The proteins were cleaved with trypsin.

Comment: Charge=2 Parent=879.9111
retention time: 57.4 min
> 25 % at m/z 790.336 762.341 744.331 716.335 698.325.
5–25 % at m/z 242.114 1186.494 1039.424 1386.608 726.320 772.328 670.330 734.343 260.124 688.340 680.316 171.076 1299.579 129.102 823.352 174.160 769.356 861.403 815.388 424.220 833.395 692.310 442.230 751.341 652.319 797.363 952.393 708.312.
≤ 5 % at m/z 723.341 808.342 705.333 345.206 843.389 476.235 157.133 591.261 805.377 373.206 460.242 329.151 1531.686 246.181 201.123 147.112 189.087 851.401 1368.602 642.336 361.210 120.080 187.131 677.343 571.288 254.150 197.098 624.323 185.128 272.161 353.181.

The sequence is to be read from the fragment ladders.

Precursor neutral mass is 1757.808 Da (m/z 879.9111, charge state 2+).

y ions: C-terminus first, starting mass water plus a proton (19.018):
y1 147.112: +128.094 = K
y2 246.181: +99.069 = V
y3 361.210: +115.029 = D
y4 476.235: +115.025 = D
y5 591.261: +115.026 = D
y6 692.310: +101.049 = T
y7 823.352: +131.042 = M
y8 952.393: +129.041 = E
y9 1039.424: +87.031 = S
y10 1186.494: +147.070 = F
y11 1299.579: +113.085 = L/I
y12 1386.608: +87.029 = S
Mass difference, last y ion to MH+: 372.21 = an unresolved gap

Here is the b series, read from the N-terminus and starting from a proton (1.007):
b2 189.087: +188.080 = maybe G + M, or S + T; order not shown
b3 260.124: +71.037 = A
b4 373.206: +113.082 = L/I
b5 460.242: +87.036 = S

That gives [188.080]ALSLFSEMTDDDVK; these steps do not settle the rest. L is written for L/I.

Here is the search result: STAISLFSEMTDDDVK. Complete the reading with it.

188.080 = ST (calculated 188.080)
Total: 1757.803 Da calculated, 1757.808 Da from the precursor.

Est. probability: 99%
Fragment annotation: immonium F 120.08, y1-H2O 129.10, y1 147.11, b2-H2O 171.08, b2 189.09, b3-H2O 242.11, y2 246.18, internal-AIS-H2O 254.15, b3 260.12, internal-AIS 272.16, y3 361.21, b4 373.21, b5-H2O 442.23, b5 460.24, y4 476.24, y5 591.26, y6 692.31, y7 823.35, y8 952.39, y9 1039.42, y10 1186.49, y11 1299.58, y12-H2O 1368.60, y12 1386.61